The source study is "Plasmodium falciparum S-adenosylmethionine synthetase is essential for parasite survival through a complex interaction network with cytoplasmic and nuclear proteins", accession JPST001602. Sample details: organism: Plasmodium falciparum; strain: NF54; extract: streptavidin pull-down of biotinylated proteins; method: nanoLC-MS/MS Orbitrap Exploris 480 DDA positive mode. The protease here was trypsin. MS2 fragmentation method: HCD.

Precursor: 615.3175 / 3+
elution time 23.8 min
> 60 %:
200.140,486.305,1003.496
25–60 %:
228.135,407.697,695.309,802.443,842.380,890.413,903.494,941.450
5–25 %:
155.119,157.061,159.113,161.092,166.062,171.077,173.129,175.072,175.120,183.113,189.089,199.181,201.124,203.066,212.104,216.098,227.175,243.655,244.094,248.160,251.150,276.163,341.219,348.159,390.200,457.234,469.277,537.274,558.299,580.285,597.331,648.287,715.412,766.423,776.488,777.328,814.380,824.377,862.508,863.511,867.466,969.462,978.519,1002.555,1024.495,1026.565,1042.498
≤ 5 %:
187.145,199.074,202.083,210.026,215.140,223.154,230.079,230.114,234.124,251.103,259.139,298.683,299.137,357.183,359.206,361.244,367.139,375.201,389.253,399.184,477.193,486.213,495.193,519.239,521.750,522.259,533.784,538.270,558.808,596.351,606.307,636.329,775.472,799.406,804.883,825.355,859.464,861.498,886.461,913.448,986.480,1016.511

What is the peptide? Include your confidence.
SIQHNDFVTSTQPLTR
Confidence: 99%

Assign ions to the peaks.
161.092: internal TS-28; 171.077: internal TS-18; 173.129: a2; 175.120: y1; 183.113: b2-18; 187.145: internal LT-28; 189.089: internal TS; 201.124: b2; 202.083: internal ND-28; 212.104: internal TQ-18; 215.140: internal LT; 230.079: internal ND; 230.114: internal TQ; 243.655: y4(2+); 259.139: y2-17; 276.163: y2; 298.683: y5-18(2+); 348.159: b6(2+); 367.139: internal HND; 389.253: y3; 469.277: y4-17; 486.305: y4; 495.193: internal QHND; 521.750: b9(2+); 580.285: b5; 596.351: y5-18; 597.331: y5-17; 695.309: b6; 715.412: y6; 802.443: y7; 814.380: a7; 824.377: b7-18; 825.355: b7-17; 842.380: b7; 886.461: y8-17; 903.494: y8; 941.450: b8; 1002.555: y9; 1024.495: b9-18; 1042.498: b9
Looks chimeric with: NILLEEENEK, charge 2, m/z 615.82; its peaks: 228.135: b2; 341.219: b3; 390.200: y3; 519.239: y4; 648.287: y5; 777.328: y6; 890.413: y7; 1003.496: y8